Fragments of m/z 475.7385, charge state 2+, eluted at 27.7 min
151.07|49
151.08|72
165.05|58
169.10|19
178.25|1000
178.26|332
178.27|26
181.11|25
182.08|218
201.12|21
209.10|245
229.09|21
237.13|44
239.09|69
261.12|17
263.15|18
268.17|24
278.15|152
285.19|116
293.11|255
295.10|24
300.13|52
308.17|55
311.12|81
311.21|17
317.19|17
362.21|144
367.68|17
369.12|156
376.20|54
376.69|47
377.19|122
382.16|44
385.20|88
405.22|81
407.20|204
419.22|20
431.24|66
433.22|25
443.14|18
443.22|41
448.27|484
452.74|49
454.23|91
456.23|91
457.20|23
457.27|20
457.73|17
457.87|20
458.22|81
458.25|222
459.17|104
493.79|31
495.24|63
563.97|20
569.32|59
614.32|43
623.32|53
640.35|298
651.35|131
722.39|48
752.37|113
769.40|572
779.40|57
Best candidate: NGGARLAEY
Assignment confidence: very high, 99%
Elemental formula: C40H63N13O14; Theoretical neutral mass: 949.4617 Da; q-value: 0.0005; Protein's organism: Homo sapiens; Neutral mass: 949.462 Da; Stretches of unproven order: N1-G2
Assignments: 182.08 [y1], 311.12 [y2], 382.16 [y3], 495.24 [y4], 651.35 [y5], 722.39 [y6], 779.40 [y7], 229.09 [b3], 300.13 [b4], 456.23 [b5], 569.32 [b6], 640.35 [b7], 769.40 [b8], 385.20 [b8++], 293.11 [y2-H2O], 623.32 [b7-NH3], 752.37 [b8-NH3], 376.20 [b8-H2O++], 376.69 [b8-NH3++]

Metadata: Taxon: Homo sapiens. Recorded for this sample: material: brain tumor tissue; clinical group: medulloblastoma; extract: HLA class I immunoprecipitation (W6/32). The workflow contained no protease digestion step. Recorded with CID fragmentation (instrument: Orbitrap Fusion Lumos).